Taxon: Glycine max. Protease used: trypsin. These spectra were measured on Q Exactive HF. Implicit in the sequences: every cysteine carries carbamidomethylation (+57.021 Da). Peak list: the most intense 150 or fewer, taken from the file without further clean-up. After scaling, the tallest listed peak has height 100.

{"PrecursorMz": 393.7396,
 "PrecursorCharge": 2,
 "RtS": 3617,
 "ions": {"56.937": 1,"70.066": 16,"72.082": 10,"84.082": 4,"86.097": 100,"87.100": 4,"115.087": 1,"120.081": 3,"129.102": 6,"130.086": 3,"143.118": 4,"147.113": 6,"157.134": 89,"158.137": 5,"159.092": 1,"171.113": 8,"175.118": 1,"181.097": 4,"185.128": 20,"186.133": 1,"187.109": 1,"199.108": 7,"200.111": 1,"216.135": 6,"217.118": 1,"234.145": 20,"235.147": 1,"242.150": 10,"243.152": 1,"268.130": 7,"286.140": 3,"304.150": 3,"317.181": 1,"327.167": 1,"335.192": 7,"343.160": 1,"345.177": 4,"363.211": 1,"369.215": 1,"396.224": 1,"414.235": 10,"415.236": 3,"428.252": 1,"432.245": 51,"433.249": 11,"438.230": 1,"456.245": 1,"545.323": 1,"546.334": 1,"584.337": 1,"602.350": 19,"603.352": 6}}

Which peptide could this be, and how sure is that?
ALGLPTSK
Est. probability: 0.99

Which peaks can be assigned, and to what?
y1 (147.113) | y2 (234.145) | y3 (335.192) | y4 (432.245) | y5 (545.323) | y6 (602.350) | b2 (185.128) | b3 (242.150) | y1-H2O (129.102) | y1-NH3 (130.086) | y2-H2O (216.135) | y2-NH3 (217.118) | y3-H2O (317.181) | y4-H2O (414.235) | y6-H2O (584.337) | a2 (157.134) | internal LG-CO (143.118) | internal LG (171.113) | internal PT-H2O (181.097) | internal PT (199.108) | internal PTS-H2O (268.130) | internal PTS (286.140) | internal GLPT (369.215) | immonium P (70.066) | immonium K-NH3 (84.082) | immonium L/I (86.097) | immonium L/I+i (87.100) | a2+i (158.137) | b2+i (186.133) | internal PT+i (200.111) | y2+i (235.147) | b3+i (243.152) | y4-H2O+i (415.236) | y4+i (433.249) | y6+i (603.352)

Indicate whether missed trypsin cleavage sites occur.
Missed cleavages: none.

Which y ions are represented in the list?
y1, y2, y3, y4, y5 and y6.